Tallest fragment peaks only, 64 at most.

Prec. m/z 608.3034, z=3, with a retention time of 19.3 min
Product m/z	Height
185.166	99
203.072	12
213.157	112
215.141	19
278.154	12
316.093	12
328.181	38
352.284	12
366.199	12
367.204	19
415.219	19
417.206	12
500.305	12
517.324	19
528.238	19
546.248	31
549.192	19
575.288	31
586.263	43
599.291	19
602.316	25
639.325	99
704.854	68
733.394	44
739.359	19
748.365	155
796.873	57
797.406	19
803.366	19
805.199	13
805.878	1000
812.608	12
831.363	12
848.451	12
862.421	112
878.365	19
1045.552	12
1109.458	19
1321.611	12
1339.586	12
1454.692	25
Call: VIDSMQSTLDSEVRSR (99%)
Mods: none | Molecular formula: C73H127N23O29S | Calculated mass: 1821.8891 Da | Matched intensity: 82% | Cleavages seen: 8 of 15 | Measured neutral mass: 1821.888 Da | Stretches of unproven order: S7-D10, S11-E12, V13-R16
Fragment annotation: 185.166 = a2, 213.157 = b2, 215.141 = internal TL, 328.181 = b3, 367.204 = y6 2+, 415.219 = b4, 517.324 = y4, 575.288 = y10 2+, 639.325 = y11 2+, 704.854 = y12 2+, 733.394 = y6, 739.359 = y13-H2O 2+, 748.365 = y13 2+, 796.873 = y14-H2O 2+, 805.878 = y14 2+, 862.421 = y15 2+

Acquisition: Species of origin: Dicentrarchus labrax. Proteolysis was carried out with trypsin. Mass spectrometer: TripleTOF 5600.